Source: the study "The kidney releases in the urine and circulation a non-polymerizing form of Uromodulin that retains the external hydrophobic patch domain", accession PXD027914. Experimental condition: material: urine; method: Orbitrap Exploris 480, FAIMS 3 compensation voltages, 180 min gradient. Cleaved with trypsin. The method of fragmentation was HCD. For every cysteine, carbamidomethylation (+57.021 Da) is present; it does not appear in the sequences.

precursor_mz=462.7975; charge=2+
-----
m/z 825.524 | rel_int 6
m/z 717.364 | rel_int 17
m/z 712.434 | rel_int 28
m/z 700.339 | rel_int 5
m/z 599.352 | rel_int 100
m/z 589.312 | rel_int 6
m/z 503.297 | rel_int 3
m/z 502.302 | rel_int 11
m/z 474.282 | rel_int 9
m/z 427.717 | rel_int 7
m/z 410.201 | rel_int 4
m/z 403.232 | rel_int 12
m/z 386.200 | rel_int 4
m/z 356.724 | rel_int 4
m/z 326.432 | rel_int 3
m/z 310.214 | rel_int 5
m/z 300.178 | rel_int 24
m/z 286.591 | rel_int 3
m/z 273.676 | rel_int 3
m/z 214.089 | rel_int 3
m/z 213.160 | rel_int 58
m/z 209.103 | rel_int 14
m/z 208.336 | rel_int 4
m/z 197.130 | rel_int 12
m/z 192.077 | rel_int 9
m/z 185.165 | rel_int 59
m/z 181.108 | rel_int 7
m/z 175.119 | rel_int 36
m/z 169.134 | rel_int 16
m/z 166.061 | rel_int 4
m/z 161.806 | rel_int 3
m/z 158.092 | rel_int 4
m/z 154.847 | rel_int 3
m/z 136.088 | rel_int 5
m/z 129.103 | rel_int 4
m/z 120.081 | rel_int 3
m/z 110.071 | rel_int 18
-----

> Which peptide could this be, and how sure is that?
VLLPVLDR (0.99)

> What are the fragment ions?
{"y1-17": 158.092, "int. PV-28": 169.134, "y1": 175.119, "a2": 185.165, "int. PV": 197.130, "b2": 213.160, "y5(2+)": 300.178, "int. LPV": 310.214, "y6(2+)": 356.724, "y3-17": 386.200, "y3": 403.232, "y4": 502.302, "y5": 599.352, "y6": 712.434, "y7": 825.524}